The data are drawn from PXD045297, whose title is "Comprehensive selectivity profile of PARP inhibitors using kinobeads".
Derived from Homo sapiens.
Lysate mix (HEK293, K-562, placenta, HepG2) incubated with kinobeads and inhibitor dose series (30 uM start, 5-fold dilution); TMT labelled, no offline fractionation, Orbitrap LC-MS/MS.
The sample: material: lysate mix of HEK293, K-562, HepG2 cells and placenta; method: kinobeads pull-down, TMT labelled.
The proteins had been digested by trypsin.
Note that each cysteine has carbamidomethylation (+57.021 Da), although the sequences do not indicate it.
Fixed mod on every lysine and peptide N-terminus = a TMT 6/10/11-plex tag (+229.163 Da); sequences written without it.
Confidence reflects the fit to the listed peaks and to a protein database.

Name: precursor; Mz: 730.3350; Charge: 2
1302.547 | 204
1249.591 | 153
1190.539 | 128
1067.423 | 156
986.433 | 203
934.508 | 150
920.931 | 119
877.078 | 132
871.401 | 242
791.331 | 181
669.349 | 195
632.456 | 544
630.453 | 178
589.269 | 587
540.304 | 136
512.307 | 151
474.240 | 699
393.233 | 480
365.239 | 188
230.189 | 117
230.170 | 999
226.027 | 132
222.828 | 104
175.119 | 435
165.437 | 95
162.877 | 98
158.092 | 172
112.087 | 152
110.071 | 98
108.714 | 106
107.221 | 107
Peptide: YFESDDQNGR, firm, 99%
Elemental formula: C59[13C]4H91N16[15N]O23
Precursor mass error: -1.6 ppm
Intensity explained: 67%
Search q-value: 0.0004
Protein: Ephrin type-A receptor 5 (EPHA5, P54756)
Species: Homo sapiens
Specificity: one end was not made by the enzyme
Order not fixed by the main ion series: S4-D5, Q7-G9
What each peak is: 112.087: imm R-NH3; 158.092: y1-NH3; 175.119: y1; 230.170: cleaved tag; 365.239: a1; 393.233: b1; 474.240: y4; 512.307: a2; 540.304: b2; 589.269: y5; 669.349: b3; 791.331: y7; 871.401: b5; 986.433: b6; 1067.423: y9